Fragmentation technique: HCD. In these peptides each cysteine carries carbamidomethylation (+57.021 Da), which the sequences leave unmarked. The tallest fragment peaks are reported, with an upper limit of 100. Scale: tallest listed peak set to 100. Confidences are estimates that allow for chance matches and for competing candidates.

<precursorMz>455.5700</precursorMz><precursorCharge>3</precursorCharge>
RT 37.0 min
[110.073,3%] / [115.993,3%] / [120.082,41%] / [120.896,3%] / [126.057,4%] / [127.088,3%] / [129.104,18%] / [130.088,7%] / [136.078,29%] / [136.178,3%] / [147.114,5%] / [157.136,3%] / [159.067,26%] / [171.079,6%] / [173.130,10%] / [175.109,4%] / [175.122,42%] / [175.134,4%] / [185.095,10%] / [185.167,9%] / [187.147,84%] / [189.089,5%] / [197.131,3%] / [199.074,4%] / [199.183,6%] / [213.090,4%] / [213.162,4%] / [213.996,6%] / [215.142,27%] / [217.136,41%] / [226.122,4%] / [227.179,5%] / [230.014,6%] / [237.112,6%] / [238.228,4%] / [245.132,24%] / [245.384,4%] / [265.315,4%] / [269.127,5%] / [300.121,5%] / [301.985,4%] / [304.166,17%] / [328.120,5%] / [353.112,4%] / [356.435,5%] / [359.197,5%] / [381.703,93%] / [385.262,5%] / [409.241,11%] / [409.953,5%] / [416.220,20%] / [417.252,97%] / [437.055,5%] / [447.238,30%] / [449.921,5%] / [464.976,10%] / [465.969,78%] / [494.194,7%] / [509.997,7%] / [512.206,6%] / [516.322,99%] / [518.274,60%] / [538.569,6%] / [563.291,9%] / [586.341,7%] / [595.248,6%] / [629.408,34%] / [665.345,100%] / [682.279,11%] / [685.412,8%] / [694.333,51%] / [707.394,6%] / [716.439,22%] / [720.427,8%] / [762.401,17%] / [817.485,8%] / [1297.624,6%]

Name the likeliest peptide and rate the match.
  ESETTTSLVLER (99%)

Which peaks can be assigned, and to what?
175.122 y1
304.166 y2
417.252 y3
516.322 y4
629.408 y5
716.439 y6
817.485 y7
199.074 b2-H2O
328.120 b3-H2O
189.089 a2

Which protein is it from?
Single-stranded DNA-binding protein, mitochondrial (SSBP1, Q04837), residues 17 to 28.

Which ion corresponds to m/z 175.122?
m/z 175.122: y1, the last residue (R), charge 1+.

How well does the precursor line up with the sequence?
The m/z calculates to 455.5683, so the error is +3.7 ppm.